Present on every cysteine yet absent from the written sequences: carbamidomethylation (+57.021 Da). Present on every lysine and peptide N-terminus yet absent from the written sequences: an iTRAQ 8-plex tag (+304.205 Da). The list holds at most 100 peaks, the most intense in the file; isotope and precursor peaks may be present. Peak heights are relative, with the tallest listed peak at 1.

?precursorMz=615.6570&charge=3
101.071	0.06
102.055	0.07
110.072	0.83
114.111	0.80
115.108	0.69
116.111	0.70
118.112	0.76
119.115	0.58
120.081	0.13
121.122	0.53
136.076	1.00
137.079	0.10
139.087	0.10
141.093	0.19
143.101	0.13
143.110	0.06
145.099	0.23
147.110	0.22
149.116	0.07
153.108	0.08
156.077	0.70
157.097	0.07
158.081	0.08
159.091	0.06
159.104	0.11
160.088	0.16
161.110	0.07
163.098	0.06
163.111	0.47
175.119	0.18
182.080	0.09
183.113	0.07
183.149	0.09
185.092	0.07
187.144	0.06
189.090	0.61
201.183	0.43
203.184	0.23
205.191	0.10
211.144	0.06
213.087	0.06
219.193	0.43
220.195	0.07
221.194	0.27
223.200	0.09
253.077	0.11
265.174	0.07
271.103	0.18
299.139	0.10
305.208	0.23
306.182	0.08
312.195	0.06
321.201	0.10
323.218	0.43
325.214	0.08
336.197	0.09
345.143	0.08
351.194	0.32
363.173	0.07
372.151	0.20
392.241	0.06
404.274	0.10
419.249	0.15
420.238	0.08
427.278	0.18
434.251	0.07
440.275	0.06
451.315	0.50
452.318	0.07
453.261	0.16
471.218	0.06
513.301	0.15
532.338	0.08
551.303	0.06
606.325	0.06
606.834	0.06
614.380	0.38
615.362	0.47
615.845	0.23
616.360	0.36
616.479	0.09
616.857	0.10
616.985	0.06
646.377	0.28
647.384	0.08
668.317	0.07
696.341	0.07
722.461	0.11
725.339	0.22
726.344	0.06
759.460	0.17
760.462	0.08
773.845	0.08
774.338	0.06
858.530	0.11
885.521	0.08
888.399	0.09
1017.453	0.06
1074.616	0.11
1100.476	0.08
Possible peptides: {"SM[Oxidation]EGYETLYK": "confident, 99%"}
Elemental formula: C68[13C]14H129N17[15N]2O26S; Mass error: +0.2 ppm; Intensity explained: 34%; Bonds covered: 6 of 9; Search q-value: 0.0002; Residues whose order the peaks leave open: M2-E3, T7-Y9
Fragment annotation: immonium Y (136.076); reporter (114.111); reporter (118.112); reporter (116.111); reporter (115.108); reporter (119.115); reporter (121.122); y1+ (451.315); whole tag (305.208); b4+ (725.339); immonium Y isotope (137.079); b5+ (888.399); b7-H2O+ (1100.476); b3+ (668.317); y1+ isotope (452.318); immonium E (102.055); b6+ (1017.453); b1+ (392.241); b4+ isotope (726.344)

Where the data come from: Species sampled: Penaeus vannamei. Experimental condition: material: hepatopancreas; treatment: white spot syndrome virus infection; time: 12 h post infection. The proteins were cleaved with trypsin. Mass spectrometer: Q Exactive HF.